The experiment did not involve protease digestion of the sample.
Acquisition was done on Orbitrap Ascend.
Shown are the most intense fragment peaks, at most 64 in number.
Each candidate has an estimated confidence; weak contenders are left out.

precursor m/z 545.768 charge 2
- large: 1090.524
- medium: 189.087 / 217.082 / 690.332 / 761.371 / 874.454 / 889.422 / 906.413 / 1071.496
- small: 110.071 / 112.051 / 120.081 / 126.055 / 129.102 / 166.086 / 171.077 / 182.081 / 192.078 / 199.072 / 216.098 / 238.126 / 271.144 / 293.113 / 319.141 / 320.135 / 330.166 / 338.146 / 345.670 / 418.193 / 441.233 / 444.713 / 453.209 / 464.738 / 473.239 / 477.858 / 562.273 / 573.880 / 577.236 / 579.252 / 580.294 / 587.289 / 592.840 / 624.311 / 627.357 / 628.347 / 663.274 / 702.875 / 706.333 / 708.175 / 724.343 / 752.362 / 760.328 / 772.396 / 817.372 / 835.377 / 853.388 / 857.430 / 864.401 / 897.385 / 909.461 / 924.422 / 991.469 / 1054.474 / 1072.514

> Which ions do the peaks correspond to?
182.081 -> y1 | 319.141 -> y2 | 562.273 -> y4 | 690.332 -> y5 | 345.670 -> y5^2 | 761.371 -> y6 | 874.454 -> y7 | 217.082 -> b2 | 330.166 -> b3 | 772.396 -> b7 | 909.461 -> b8 | 857.430 -> y7-NH3 | 199.072 -> b2-H2O | 189.087 -> a2 | 1090.524 -> precursor | 110.071 -> imm H

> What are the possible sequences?
SEIAQSRHY
Estimated confidence: 99%
Other candidates: n/a

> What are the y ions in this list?
y1, y2, y4, y5, y6 and y7.

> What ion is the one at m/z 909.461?
Ion b8 is the peak at m/z 909.461: the first 8 residues (SEIAQSRH), charge 1+.

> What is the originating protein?
Phosphatidylinositol 4,5-bisphosphate 3-kinase catalytic subunit gamma isoform (PIK3CG, P48736), residues 701 to 709.